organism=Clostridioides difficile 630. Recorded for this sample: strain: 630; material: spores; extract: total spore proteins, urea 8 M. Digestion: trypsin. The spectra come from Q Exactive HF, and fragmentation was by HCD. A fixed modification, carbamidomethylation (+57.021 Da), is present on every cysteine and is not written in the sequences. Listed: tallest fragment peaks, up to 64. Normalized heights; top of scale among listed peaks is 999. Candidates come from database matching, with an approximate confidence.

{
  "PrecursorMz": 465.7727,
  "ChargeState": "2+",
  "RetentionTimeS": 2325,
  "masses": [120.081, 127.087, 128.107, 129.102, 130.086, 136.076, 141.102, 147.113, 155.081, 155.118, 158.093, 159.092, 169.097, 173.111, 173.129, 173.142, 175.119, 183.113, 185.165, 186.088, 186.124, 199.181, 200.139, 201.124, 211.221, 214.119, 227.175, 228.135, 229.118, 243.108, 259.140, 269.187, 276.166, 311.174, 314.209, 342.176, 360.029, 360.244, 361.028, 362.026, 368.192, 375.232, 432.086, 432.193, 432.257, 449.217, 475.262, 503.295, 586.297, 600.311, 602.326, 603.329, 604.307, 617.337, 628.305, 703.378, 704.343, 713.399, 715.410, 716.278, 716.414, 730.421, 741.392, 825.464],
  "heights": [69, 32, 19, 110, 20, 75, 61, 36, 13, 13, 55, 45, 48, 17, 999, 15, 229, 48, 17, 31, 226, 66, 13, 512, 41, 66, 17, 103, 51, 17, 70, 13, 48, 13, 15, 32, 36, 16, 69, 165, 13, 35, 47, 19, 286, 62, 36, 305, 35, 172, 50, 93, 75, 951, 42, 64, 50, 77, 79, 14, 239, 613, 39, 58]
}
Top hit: SLINAGVTR
Estimated confidence: 0.99
Mods: none
Molecular formula: C39H71N13O13
Calculated monoisotopic mass: 929.5294 Da
Intensity explained: 67%
Bond coverage: 7 of 8
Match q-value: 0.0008
Protein: 1-(5-phosphoribosyl)-5-[(5-phosphoribosylamino)methylideneamino] imidazole-4-carboxamide isomerase (hisA, Q18C71)
Species: Clostridioides difficile
Stretches of unproven order: S1-L2
Identified fragments:
ion	m/z
a2	173.129
y6	617.337
y7	730.421
b2	201.124
y5	503.295
y4	432.257
y1	175.119
y6-NH3	600.311
int(IN)	228.135
y7-NH3	713.399
y2-NH3	259.140
int(LI-CO)	199.181
y1-NH3	158.093
b2-H2O	183.113
y2	276.166
y3	375.232
int(NAGV)	342.176
int(NA)	186.088
int(LI)	227.175
int(NAG)	243.108
b3	314.209
int(IN-CO)	200.139